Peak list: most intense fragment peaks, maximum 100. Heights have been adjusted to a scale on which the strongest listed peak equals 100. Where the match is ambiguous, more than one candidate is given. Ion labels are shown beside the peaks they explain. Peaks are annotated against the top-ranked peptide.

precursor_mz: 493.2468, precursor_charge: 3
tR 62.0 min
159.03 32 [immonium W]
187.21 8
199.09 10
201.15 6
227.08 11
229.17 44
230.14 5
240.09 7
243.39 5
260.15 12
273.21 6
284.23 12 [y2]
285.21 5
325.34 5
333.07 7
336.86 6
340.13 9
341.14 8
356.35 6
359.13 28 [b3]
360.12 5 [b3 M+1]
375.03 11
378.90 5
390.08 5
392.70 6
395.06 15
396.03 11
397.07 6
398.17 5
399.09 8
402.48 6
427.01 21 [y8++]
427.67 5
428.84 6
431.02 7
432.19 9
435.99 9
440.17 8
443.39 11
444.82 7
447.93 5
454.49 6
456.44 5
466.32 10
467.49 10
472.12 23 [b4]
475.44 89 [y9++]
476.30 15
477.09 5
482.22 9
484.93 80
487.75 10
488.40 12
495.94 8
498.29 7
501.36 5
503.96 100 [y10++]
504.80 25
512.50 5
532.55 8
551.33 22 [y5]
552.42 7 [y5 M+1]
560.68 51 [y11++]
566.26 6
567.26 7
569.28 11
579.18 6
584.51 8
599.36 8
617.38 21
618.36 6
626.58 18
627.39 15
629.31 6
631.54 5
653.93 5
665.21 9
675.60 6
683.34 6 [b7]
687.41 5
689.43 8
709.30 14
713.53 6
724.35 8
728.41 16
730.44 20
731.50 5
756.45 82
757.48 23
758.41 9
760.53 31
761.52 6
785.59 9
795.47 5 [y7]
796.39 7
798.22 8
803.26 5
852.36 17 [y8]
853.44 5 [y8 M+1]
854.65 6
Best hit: DGWLGPGPM(+15.99)PAVHK
Match probability: 99%
Mods: oxidation on M9 | Error: +0.1 ppm | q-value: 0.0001 | From protein: Isoform 3 of Ligand-dependent corepressor (LCOR, Q96JN0-3) | Protein positions: 421-434 | Organism: Homo sapiens | Neutral mass: 1476.719 Da

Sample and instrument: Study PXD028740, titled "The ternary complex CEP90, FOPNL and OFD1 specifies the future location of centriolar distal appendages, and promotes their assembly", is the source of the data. The biological source of the sample is Homo sapiens. Conditions of this sample: strain: HEK293 Flp-In T-REx; material: centrosome-nucleus complexes; extract: streptavidin pull-down (BioID). Enzyme used for proteolysis: trypsin. The instrument was Orbitrap Fusion, and the fragmentation method was CID. Low-resolution MS/MS; allow 0.5 m/z on fragment masses.